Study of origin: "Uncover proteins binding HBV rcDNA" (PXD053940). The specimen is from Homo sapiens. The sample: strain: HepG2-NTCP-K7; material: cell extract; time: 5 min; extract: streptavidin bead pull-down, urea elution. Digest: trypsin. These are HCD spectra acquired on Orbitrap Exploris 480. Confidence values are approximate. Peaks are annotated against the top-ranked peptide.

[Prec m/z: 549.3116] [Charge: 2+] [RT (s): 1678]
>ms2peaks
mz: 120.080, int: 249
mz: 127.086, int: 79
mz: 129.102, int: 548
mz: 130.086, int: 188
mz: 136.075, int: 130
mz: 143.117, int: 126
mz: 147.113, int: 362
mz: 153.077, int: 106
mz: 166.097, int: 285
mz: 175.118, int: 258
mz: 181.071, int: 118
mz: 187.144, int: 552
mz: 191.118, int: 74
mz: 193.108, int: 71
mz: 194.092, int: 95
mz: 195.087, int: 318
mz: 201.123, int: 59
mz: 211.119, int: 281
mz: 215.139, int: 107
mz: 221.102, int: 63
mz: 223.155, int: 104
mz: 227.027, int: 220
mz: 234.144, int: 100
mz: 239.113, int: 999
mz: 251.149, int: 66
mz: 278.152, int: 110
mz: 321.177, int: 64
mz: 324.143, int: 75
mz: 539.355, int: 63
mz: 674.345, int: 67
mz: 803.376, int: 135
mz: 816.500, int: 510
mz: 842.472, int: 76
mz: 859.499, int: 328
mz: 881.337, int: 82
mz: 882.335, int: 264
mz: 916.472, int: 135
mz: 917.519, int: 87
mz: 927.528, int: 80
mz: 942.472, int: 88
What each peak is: b2 (239.11); y1-H2O (129.10); y1 (147.11); y7 (859.50); a2 (211.12); y1-NH3 (130.09); y2 (278.15); y7-NH3 (842.47); b2-H2O (221.10)
Candidates:
  HTPLSK[Carbamyl]LMK: 0.40
  something else: 0.60
Measured neutral mass: 1096.609 Da